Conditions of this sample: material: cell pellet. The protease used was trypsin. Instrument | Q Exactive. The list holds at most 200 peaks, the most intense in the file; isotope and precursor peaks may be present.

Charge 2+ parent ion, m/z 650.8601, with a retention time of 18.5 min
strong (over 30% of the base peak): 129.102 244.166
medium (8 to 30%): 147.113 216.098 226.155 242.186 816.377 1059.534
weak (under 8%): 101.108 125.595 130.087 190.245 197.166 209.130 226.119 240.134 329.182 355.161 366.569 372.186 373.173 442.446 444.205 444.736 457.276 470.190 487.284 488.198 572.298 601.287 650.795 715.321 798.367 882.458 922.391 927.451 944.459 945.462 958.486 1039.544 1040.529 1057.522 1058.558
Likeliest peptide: IKTNIDEKDPK
Certainty: high, 99%
Elemental formula: C56H97N15O20
Precursor mass error: +1.7 ppm
Explained intensity: 76%
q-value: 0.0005
Observed mass: 1299.706 Da
Peak annotations: 101.11 is imm K, 129.10 is y1-H2O, 130.09 is y1-NH3, 147.11 is y1, 226.16 is y2-H2O, 242.19 is b2, 244.17 is y2, 329.18 is internal TNI, 355.16 is internal DEK-H2O, 373.17 is internal DEK, 457.28 is b4, 487.28 is y4, 488.20 is internal DEKD, 958.49 is y8, 1039.54 is b9-H2O, 1040.53 is b9-NH3, 1059.53 is y9